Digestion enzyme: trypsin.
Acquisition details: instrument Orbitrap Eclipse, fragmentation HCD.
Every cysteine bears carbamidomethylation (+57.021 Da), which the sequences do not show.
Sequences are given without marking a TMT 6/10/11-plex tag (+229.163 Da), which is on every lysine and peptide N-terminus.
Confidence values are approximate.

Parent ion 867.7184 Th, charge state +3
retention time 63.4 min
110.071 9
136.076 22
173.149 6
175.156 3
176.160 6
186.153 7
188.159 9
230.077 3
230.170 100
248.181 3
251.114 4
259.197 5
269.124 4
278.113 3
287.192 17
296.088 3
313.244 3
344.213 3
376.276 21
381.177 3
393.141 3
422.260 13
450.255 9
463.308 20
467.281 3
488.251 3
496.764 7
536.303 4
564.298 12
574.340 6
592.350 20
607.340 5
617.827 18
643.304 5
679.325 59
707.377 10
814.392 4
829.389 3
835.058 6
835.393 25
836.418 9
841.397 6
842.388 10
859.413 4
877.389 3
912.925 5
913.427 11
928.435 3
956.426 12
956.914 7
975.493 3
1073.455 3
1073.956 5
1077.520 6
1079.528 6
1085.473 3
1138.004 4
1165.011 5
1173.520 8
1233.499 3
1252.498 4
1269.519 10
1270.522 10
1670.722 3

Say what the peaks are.
376.276 → y1 +K
463.308 → y2 +S
592.350 → y3 +E
707.377 → y4 +D
836.418 → y5 +E
496.764 → y6 2+ +R
617.827 → y8 2+ +IE
287.192 → b1 +G
450.255 → b2 +Y
564.298 → b3 +N
679.325 → b4 +D
842.388 → b5 +Y
956.426 → b6 +N
1085.473 → b7 +E
574.340 → y3-H2O
975.493 → y6-NH3
488.251 → y6-NH3 2+
912.925 → y13-H3PO4 2+
1269.519 → b9-H3PO4
259.197 → a1
422.260 → a2
536.303 → a3
814.392 → a5
928.435 → a6
835.058 → prec-H3PO4 3+
230.077 → int. ND
278.113 → int. YN
393.141 → int. YND
136.076 → imm Y
230.170 → whole tag
913.427 → y13-H3PO4 2+ isotope
1270.522 → b9-H3PO4 isotope

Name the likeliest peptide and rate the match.
GYNDYNES[+79.9663]DIEREDESK
ID confidence: very strong